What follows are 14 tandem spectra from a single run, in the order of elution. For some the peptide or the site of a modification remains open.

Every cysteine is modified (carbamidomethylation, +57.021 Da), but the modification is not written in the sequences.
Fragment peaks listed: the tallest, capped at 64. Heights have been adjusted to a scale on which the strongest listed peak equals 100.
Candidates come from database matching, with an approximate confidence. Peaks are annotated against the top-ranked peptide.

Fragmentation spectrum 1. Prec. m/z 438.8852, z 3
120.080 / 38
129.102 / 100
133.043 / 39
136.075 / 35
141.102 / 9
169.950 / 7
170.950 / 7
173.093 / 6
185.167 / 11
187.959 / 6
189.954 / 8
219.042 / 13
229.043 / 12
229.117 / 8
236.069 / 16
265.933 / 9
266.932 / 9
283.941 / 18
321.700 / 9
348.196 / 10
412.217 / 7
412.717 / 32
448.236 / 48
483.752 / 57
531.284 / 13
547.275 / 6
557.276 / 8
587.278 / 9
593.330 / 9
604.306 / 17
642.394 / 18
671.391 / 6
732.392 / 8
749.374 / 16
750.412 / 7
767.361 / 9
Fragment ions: 133.04 -> immonium C(cam); 236.07 -> y2; 348.20 -> b7^2; 412.72 -> b8^2; 448.24 -> b9^2; 483.75 -> b10^2
Peptide call: KSGTALHEAALCG (very likely, 90%)

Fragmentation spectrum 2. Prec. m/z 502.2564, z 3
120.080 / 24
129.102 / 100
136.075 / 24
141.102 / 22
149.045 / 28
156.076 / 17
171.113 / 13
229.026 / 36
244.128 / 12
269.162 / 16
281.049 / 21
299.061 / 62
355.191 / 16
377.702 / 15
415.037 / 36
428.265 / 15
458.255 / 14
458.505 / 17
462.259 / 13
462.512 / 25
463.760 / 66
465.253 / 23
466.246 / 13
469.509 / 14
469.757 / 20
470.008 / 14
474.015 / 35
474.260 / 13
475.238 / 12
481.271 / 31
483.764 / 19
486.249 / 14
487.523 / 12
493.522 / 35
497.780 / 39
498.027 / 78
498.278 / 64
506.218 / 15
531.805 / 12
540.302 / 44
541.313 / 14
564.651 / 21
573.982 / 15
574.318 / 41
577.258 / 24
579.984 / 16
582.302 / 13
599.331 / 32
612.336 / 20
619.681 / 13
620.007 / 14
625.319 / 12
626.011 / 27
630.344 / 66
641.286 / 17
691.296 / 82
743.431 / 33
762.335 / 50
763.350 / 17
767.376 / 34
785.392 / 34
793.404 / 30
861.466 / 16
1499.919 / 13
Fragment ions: 506.22 -> y4; 577.26 -> y5; 612.34 -> b6-18; 630.34 -> b6; 691.30 -> y6; 743.43 -> b7; 762.34 -> y7
Peptide call: KALTSELANARDES (very likely, 90%)

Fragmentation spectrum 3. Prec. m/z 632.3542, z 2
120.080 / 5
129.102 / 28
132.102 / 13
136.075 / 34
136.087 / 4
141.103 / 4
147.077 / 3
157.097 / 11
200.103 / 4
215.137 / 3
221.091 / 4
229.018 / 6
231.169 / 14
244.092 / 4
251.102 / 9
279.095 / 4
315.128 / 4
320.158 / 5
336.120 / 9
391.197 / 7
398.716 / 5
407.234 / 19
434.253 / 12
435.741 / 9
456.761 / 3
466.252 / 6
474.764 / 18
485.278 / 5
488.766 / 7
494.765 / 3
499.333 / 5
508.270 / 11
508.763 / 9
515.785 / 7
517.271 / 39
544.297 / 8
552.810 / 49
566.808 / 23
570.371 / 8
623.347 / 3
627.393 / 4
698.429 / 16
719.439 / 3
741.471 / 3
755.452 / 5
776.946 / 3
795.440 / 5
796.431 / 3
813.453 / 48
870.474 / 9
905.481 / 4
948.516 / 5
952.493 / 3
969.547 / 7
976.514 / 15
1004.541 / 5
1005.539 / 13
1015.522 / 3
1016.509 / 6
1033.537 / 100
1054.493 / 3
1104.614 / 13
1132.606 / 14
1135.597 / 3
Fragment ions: 129.10 -> int(GV-28); 132.10 -> y1; 136.08 -> immonium Y; 157.10 -> int(GV); 200.10 -> int(AQ); 215.14 -> int(TI); 221.09 -> int(YG); 231.17 -> y2; 244.09 -> int(QD); 251.10 -> int(DY-28); 279.10 -> int(DY); 315.13 -> int(AQD); 320.16 -> int(YGV); 336.12 -> int(DYG); 398.72 -> b7-17^2; 407.23 -> b7^2; 488.77 -> b8^2; 499.33 -> b4; 508.27 -> b9-18^2; 508.76 -> b9-17^2; 517.27 -> b9^2; 566.81 -> b10^2; 570.37 -> b5; 623.35 -> precursor-18^2; 698.43 -> b6; 795.44 -> b7-18; 796.43 -> b7-17; 813.45 -> b7; 948.52 -> a8; 976.51 -> b8; 1005.54 -> a9; 1015.52 -> b9-18; 1016.51 -> b9-17; 1033.54 -> b9; 1104.61 -> a10; 1132.61 -> b10; 1135.60 -> y10
Peptide call: KRTIAQDYGVL (near certain, 99%)

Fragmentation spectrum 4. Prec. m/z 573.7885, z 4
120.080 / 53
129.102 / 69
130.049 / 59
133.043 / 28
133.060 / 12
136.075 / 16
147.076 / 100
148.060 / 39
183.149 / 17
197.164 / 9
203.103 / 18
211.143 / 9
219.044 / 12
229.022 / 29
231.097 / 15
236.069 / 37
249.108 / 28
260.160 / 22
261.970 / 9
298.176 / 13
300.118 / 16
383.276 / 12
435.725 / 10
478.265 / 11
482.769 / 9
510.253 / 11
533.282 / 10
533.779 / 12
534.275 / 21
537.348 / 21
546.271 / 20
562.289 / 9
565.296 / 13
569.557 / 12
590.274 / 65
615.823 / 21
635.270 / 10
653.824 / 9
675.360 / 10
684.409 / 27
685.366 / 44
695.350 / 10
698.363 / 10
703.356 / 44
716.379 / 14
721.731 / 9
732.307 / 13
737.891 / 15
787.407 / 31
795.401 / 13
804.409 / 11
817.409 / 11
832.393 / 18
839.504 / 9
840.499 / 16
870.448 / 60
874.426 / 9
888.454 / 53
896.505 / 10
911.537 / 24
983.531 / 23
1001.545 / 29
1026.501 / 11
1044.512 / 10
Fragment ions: 130.05 -> y1-18; 148.06 -> y1; 231.10 -> y2-18; 249.11 -> y2; 298.18 -> int(PTV); 546.27 -> y5; 590.27 -> b6; 615.82 -> y11^2; 675.36 -> a7; 703.36 -> b7; 795.40 -> y14^2; 804.41 -> a8; 832.39 -> b8
Peptide call: KTESSGIETEPTVHHLPLSTE (very likely, 90%)

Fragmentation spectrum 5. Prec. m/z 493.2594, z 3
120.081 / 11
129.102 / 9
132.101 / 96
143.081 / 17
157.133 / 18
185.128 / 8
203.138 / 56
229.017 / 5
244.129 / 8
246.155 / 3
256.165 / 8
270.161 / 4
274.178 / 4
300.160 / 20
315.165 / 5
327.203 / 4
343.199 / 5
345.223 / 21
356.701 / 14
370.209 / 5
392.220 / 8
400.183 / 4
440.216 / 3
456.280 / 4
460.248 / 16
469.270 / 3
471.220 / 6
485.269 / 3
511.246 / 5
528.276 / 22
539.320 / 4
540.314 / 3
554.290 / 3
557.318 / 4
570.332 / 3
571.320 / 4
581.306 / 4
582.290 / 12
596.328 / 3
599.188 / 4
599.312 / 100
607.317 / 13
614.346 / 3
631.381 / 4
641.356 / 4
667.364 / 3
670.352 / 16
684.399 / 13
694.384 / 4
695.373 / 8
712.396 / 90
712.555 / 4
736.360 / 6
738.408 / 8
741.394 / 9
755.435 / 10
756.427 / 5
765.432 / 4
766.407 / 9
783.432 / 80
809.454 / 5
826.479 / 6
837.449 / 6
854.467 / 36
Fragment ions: 120.08 -> immonium F; 244.13 -> b2; 246.16 -> y2; 270.16 -> b5-18^2; 343.20 -> b3; 345.22 -> y3; 456.28 -> b4; 460.25 -> y4; 539.32 -> b5-18; 607.32 -> y5; 614.35 -> b6; 736.36 -> y6
Peptide call: KDVLTGQEFDVRA (very likely, 90%)

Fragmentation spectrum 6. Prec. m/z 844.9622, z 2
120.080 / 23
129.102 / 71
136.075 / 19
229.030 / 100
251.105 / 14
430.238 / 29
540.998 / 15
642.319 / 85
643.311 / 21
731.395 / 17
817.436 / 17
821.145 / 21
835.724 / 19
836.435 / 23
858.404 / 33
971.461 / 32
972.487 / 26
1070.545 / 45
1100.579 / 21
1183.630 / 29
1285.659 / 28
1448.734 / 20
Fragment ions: 136.08 -> immonium Y; 430.24 -> y4; 642.32 -> y6; 858.40 -> y8; 1070.55 -> y10; 1183.63 -> y11
Peptide call: KLYTLVLTDPDAPSR (very likely, 90%)

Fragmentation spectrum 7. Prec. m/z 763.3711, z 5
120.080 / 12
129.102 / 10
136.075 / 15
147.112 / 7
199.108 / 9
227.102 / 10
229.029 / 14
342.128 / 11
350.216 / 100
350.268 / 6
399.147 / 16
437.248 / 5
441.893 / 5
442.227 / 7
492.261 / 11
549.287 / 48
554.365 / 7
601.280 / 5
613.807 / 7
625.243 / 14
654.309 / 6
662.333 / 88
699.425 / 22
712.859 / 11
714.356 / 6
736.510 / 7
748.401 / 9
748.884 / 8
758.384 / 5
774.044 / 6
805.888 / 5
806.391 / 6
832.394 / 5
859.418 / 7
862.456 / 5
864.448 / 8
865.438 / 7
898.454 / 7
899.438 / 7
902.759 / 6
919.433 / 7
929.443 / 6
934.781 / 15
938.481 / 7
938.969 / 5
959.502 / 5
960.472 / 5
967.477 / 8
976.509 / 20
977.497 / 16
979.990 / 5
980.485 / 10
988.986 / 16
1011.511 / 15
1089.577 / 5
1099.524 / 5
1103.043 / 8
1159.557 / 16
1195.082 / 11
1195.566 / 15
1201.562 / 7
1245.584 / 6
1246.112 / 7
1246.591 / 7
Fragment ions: 120.08 -> immonium F; 136.08 -> immonium Y; 199.11 -> b2-17; 227.10 -> int(PE); 342.13 -> int(PED); 350.22 -> y6^2; 441.89 -> y12^3; 442.23 -> y12^3 isotope; 549.29 -> y10^2; 613.81 -> y11^2; 625.24 -> int(PEPGED); 662.33 -> y12^2; 699.43 -> y6; 712.86 -> y13^2; 805.89 -> y15^2; 806.39 -> y15^2 isotope; 859.42 -> y23^3; 864.45 -> b7; 934.78 -> y25^3; 979.99 -> b16-18^2; 980.49 -> b16-17^2; 988.99 -> b16^2; 1011.51 -> b8; 1159.56 -> b19^2; 1195.08 -> b20^2; 1245.58 -> b21^2
Peptide call: KSKIEDYFPEFARYTTPEDATPEPGEDPRVTRA (very likely, 90%)

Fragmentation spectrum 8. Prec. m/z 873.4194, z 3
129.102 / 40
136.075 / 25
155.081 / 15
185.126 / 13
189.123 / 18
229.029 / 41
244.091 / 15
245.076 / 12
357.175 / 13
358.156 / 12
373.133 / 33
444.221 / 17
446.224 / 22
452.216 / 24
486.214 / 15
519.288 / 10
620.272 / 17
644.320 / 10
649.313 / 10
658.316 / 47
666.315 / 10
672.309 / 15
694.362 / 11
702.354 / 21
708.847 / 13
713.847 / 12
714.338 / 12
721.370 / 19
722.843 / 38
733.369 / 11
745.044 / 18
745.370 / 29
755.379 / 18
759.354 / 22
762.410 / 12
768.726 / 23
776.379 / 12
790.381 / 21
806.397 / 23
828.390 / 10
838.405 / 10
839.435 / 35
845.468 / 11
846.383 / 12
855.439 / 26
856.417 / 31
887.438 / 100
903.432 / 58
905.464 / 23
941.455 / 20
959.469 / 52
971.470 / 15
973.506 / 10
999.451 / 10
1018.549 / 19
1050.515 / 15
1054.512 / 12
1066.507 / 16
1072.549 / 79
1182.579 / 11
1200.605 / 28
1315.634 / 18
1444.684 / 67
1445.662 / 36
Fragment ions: 136.08 -> immonium Y; 357.18 -> int(GIAD); 444.22 -> y8^2; 620.27 -> y5; 702.35 -> b14-18^2; 733.37 -> y6; 790.38 -> y7; 806.40 -> b7; 887.44 -> y8; 905.46 -> b8; 1018.55 -> b9
Peptide call: KDLYANTVLSGGTTM[+15.9949]YPGIADRMQ (very likely, 90%)
Probable second peptide in the scan: KETSPESSLIQDEIAV, charge 2, m/z 873.44; its peaks: 189.12 -> y2; 446.22 -> b4; 1072.55 -> b10; 1200.61 -> b11; 1315.63 -> b12

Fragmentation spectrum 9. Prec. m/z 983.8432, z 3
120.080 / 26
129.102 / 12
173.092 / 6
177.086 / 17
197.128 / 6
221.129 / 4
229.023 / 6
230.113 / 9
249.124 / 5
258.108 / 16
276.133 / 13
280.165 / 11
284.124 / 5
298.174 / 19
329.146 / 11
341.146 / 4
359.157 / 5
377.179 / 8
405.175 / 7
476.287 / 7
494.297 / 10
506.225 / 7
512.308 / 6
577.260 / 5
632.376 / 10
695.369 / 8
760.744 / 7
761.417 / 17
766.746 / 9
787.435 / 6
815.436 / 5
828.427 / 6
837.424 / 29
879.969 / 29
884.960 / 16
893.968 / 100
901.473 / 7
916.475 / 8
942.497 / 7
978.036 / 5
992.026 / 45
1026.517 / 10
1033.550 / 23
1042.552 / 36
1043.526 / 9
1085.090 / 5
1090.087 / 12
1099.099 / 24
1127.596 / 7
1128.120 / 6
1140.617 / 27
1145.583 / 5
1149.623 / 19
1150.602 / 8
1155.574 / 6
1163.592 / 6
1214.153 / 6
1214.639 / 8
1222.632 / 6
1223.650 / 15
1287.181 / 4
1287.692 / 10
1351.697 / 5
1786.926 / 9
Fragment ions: 120.08 -> immonium F; 173.09 -> int(AT); 177.09 -> y2; 197.13 -> int(PV); 221.13 -> int(TF-28); 230.11 -> y3-18; 249.12 -> int(TF); 258.11 -> int(QE); 276.13 -> int(FQ); 280.17 -> int(SIP-18); 298.17 -> int(SIP); 329.15 -> int(QEA); 359.16 -> y4-18; 377.18 -> int(TFQ); 405.18 -> int(FQE); 476.29 -> b4; 506.23 -> int(TFQE); 512.31 -> int(PVTLT); 632.38 -> b6; 761.42 -> b7; 828.43 -> b16-18^2; 837.42 -> b16^2; 884.96 -> b17-18^2; 893.97 -> b17^2; 942.50 -> b18^2; 992.03 -> b19^2; 1033.55 -> b20-18^2; 1042.55 -> b20^2; 1090.09 -> b21-18^2; 1099.10 -> b21^2; 1140.62 -> b22-18^2; 1145.58 -> y11-18; 1149.62 -> b22^2; 1163.59 -> y11; 1214.15 -> b23-18^2; 1214.64 -> b23-17^2; 1287.18 -> b24^2; 1287.69 -> b24^2 isotope; 1351.70 -> b25^2; 1786.93 -> b17
Peptide call: KTVFGVEPDLTREGGSIPVTLTFQEATG (very likely, 90%)

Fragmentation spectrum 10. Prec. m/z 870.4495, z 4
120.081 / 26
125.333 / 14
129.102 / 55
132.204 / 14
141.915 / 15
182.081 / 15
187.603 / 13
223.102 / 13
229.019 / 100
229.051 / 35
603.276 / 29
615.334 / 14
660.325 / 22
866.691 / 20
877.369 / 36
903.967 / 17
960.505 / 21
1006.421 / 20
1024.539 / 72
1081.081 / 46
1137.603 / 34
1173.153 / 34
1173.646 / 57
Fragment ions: 182.08 -> y1; 603.28 -> b12^2; 877.37 -> b9; 1006.42 -> b10; 1024.54 -> y18^2; 1081.08 -> y19^2
Peptide call: KAM[+15.9949]EGAGTDEKALIEILATRTNAEIRAINEAY (toss-up, 60%); else something else (toss-up, 40%)

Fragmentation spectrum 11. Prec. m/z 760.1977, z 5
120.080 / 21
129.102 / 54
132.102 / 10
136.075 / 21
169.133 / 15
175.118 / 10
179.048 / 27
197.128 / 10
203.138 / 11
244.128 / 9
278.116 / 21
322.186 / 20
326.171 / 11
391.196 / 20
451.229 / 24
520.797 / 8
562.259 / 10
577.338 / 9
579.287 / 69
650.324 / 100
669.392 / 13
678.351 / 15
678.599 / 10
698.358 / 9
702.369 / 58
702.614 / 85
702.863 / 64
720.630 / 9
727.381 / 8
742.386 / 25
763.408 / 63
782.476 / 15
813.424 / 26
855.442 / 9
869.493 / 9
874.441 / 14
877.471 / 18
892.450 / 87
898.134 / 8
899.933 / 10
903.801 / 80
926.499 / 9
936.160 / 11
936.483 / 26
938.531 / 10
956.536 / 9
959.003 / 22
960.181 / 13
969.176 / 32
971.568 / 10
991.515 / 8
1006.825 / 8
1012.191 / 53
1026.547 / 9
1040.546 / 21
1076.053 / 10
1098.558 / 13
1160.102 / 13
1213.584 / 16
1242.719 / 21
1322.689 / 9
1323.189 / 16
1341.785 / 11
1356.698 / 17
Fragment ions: 120.08 -> immonium F; 136.08 -> immonium Y; 169.13 -> int(PV-28); 175.12 -> y1; 197.13 -> int(PV); 244.13 -> b2; 322.19 -> y2; 326.17 -> int(EPV); 391.20 -> b3; 451.23 -> y3; 562.26 -> y4-17; 579.29 -> y4; 650.32 -> y5; 727.38 -> b7-18; 763.41 -> y6; 874.44 -> y7-18; 892.45 -> y7; 899.93 -> b15^2; 903.80 -> b23^3; 969.18 -> b25^3; 991.52 -> y8; 1012.19 -> b26^3; 1322.69 -> y22-17^2; 1323.19 -> y22-17^2 isotope
Peptide call: KDFPLSGYVELRYDDEVKRVVAEPVELAQEFR (very likely, 90%)

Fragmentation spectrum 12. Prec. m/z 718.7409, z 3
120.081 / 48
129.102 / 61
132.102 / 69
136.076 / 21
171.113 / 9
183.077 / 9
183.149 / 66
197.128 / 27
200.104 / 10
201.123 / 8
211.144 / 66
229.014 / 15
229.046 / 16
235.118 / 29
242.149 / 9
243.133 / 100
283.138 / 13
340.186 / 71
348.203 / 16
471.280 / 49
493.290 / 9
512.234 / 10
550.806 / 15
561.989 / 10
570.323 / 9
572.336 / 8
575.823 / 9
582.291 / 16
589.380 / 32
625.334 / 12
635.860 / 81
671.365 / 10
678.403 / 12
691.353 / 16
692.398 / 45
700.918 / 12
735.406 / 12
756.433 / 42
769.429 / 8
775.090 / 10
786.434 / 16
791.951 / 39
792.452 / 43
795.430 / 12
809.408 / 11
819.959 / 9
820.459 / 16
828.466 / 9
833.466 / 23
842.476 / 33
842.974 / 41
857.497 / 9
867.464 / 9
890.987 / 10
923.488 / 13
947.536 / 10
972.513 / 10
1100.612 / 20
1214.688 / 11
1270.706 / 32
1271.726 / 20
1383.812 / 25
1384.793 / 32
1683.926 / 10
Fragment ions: 132.10 -> y1; 171.11 -> int(GL); 183.15 -> int(LP-28); 200.10 -> int(QA); 211.14 -> int(LP); 235.12 -> int(PH); 242.15 -> int(IQ); 243.13 -> y2-18; 340.19 -> int(PLE); 348.20 -> int(LPH); 471.28 -> y4; 493.29 -> b9^2; 512.23 -> int(PGLED); 550.81 -> b10^2; 572.34 -> y5; 589.38 -> b5; 635.86 -> b12^2; 692.40 -> b13^2; 756.43 -> b14^2; 791.95 -> b15^2; 792.45 -> b15^2 isotope; 833.47 -> b16-18^2; 842.48 -> b16^2; 842.97 -> b16^2 isotope; 890.99 -> b17^2; 947.54 -> b18^2; 1100.61 -> b10; 1270.71 -> b12; 1383.81 -> b13; 1683.93 -> b16
Peptide call: KLPHLPGLEDLGIQATPLEL (near certain, 99%)

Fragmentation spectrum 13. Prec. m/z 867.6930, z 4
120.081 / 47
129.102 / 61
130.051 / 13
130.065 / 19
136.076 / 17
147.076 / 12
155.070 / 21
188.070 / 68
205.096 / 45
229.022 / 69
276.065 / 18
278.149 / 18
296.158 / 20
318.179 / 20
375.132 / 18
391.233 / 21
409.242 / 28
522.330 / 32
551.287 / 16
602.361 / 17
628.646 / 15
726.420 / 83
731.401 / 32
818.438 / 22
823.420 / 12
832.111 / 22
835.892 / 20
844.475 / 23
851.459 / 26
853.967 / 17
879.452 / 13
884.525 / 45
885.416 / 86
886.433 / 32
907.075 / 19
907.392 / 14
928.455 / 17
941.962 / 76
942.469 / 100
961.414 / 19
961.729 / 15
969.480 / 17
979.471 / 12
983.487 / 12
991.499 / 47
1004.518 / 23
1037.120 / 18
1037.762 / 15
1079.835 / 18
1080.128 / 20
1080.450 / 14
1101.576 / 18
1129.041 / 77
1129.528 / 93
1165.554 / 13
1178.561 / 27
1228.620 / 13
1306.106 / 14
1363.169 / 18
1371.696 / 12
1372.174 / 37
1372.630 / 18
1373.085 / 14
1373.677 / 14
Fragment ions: 120.08 -> immonium F; 205.10 -> y1; 278.15 -> int(PTP-18); 296.16 -> int(PTP); 318.18 -> y2; 375.13 -> int(VCD); 409.24 -> int(LPPT); 522.33 -> int(PPTII); 726.42 -> y6; 835.89 -> b15^2; 885.42 -> b16^2; 941.96 -> b17^2; 942.47 -> b17^2 isotope; 979.47 -> b27^3; 991.50 -> b18^2; 1129.04 -> b20^2; 1178.56 -> b21^2; 1306.11 -> b24-18^2; 1363.17 -> b25-17^2; 1371.70 -> b25^2
Peptide call: KNAPTPQEFREGEDAVIVCDVVSSLPPTIIW (very likely, 90%)

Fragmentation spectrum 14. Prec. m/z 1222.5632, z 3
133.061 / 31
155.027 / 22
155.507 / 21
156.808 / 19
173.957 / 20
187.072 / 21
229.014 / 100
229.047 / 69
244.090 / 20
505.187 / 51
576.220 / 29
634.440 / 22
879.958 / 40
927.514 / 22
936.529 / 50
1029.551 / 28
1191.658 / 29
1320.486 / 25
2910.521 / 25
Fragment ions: 133.06 -> y1; 187.07 -> int(EG); 244.09 -> y2-18; 505.19 -> y5; 576.22 -> y6; 879.96 -> b15^2; 927.51 -> b16-18^2; 936.53 -> b16^2; 1029.55 -> b17^2
Peptide call: KDSTLIM[+15.9949]QLLRDNLTLWTSENQGDEGDAGEGEN (toss-up, 60%); else something else (toss-up, 40%)

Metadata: Organism(s): Homo sapiens. Sample conditions: material: frontal cortex; clinical group: Alzheimer's disease. Cleavage enzyme: Lys-N. Measured on Orbitrap Eclipse (HCD).